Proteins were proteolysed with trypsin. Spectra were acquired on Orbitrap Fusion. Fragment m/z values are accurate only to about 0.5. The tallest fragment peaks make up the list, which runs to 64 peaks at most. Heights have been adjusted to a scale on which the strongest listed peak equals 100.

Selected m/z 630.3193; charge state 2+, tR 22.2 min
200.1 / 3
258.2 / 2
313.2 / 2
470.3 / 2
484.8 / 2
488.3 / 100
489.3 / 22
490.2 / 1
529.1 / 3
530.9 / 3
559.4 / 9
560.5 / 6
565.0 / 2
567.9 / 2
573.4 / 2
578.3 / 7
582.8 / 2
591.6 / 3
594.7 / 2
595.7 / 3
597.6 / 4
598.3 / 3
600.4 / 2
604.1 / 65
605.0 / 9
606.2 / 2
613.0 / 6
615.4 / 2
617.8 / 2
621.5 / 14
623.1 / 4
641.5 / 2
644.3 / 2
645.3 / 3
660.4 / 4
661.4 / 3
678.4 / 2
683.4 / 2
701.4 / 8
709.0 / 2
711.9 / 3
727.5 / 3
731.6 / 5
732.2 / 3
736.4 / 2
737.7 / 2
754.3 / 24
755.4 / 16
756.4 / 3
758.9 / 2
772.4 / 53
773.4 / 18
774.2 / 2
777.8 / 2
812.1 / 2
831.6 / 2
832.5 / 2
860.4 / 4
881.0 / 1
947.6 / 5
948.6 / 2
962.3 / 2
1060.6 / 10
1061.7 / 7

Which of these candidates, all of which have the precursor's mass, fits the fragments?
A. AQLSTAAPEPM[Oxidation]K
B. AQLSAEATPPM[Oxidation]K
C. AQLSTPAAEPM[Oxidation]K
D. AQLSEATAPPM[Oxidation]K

AQLSEATAPPM[Oxidation]K, listed as D. How many b and y ions match? 9 for A, 11 for B, 10 for C and 15 for D.

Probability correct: 99%
Interpreted peaks: 488.3 = y4 | 559.4 = y5 | 660.4 = y6 | 731.6 = y7 | 860.4 = y8 | 947.6 = y9 | 1060.6 = y10 | 530.9 = y10^2 | 200.1 = b2 | 600.4 = b6 | 701.4 = b7 | 772.4 = b8 | 683.4 = b7-H2O | 754.3 = b8-H2O | 621.5 = prec-H2O^2 | 489.3 = y4 13C | 773.4 = b8 13C | 1061.7 = y10 13C